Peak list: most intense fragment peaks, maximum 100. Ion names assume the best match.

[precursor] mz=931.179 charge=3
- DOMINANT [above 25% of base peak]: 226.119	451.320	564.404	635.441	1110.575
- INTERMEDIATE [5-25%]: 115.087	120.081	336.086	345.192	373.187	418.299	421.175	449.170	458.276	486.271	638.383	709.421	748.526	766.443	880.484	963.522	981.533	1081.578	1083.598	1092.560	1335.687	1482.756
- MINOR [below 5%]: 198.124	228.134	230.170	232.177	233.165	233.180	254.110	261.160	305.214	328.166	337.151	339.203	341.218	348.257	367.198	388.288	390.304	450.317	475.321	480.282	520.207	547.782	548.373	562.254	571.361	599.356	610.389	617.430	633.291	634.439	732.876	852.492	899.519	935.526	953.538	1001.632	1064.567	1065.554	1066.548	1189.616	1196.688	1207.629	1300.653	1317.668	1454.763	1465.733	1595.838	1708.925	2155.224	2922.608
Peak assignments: 1110.575 b8, 635.441 y3, 451.320 y1, 226.119 internal PQ, 564.404 y2, 373.187 internal PQF, 1092.560 b8-H2O, 1482.756 b11, 981.533 b7, 963.522 b7-H2O, 709.421 b4, 880.484 b6, 748.526 y4, 486.271 internal PQFI, 638.383 b3, 449.170 internal IPSC[Trioxidation], 766.443 b5, 1335.687 b10, 336.086 internal PSC[Trioxidation], 418.299 b1, 1083.598 y7, 120.081 F immonium, 599.356 internal PQFII, 1595.838 b12, 1317.668 b10-H2O, 198.124 internal PQ-CO, 520.207 internal PSC[Trioxidation]IA, 475.321 b2, 1465.733 b11-NH3, 305.214 whole tag, 953.538 a7, 1708.925 b13, 1196.688 y8, 1454.763 a11, 1207.629 b9, 610.389 a3, 1189.616 b9-H2O, 852.492 a6, 233.165 internal FI-CO, 261.160 internal FI, 633.291 internal PSC[Trioxidation]IAI, 899.519 y5, 617.430 y3-H2O, 390.304 a1
Likeliest peptide: [TMTpro]-LGYAGNTEPQFIIPSC[Trioxidation]IAIK[TMTpro] [90%]
Calculated mass: 2790.5123 Da
Precursor neutral mass: 2790.515 Da
Residues whose order the peaks leave open: P14-S15

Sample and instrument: Material from Rattus norvegicus was analysed. Sample details: material: hippocampus; time: aged (70 weeks old at start); tmt mix: ethanol gavage and water gavage rats; fraction: 9. Cleavage enzyme: trypsin. Instrument for these spectra: Q Exactive HF.